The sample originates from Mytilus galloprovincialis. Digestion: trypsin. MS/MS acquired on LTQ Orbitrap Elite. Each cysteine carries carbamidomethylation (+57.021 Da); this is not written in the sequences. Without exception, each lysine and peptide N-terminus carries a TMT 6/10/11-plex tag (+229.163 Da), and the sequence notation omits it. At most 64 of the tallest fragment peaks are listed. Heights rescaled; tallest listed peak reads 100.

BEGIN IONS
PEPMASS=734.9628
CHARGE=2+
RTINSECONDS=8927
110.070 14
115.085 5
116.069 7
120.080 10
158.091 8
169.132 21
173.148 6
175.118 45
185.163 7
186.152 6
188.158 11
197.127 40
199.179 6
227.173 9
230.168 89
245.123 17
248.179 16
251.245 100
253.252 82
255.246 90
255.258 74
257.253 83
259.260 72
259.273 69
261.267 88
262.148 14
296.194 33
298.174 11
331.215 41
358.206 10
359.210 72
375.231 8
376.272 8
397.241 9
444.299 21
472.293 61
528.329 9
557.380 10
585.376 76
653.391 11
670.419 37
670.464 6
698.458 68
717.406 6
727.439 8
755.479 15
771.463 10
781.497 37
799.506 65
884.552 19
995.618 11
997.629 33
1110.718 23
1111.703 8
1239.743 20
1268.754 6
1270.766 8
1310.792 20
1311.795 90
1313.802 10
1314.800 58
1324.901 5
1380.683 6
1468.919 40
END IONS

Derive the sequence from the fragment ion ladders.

With m/z 734.9628 and charge 2+, the precursor has a neutral mass of 1467.911 Da.

y-ion ladder, read starting at the C-terminus, from H2O plus a proton (19.018):
y1 175.118: +156.100 = R
y2 262.148: +87.030 = S
y3 375.231: +113.083 = L/I
y(n) 670.419: +295.188 = a gap, left open
y(n) 771.463: +101.044 = T
y(n) 884.552: +113.089 = L/I
y(n) 997.629: +113.077 = L/I
y(n) 1110.718: +113.089 = L/I
Last y ion to MH+: 358.20 = E with the terminal +229.16

b series, read from the N-terminus, beginning at a proton (1.007):
b1 359.210: +358.203 = E with the terminal +229.16
b2 472.293: +113.083 = L/I
b3 585.376: +113.083 = L/I
b4 698.458: +113.082 = L/I
b5 799.506: +101.048 = T
b7 995.618: +196.112 = a gap that could be P + V

Joining the ladders at b 995.618 and y 375.231: 99.08 = V

From these steps alone: ELLLT[gap 196.112]VLSR. L = Leu or Ile.

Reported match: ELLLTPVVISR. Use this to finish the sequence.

196.112 Da is PV, whose residues add up to 196.121.
Whole peptide: calculated 1467.923 Da, measured 1467.911.

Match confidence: confident, 99%
Peak identities:
whole tag: 230.168
b3: 585.376
b1: 359.210
b4: 698.458
b5: 799.506
b2: 472.293
y1: 175.118
a1: 331.215
parent: 1468.919
b5-H2O: 781.497
y6: 670.419
y9: 997.629
PVV internal: 296.194
y10: 1110.718
a2: 444.299
y8: 884.552
y2-NH3: 245.123
y2: 262.148
TPV internal: 298.174
b7: 995.618
y6-NH3: 653.391
a3: 557.380
y3-NH3: 358.206
y7: 771.463
TPVV internal: 397.241
y1-NH3: 158.091
y3: 375.231
a4: 670.464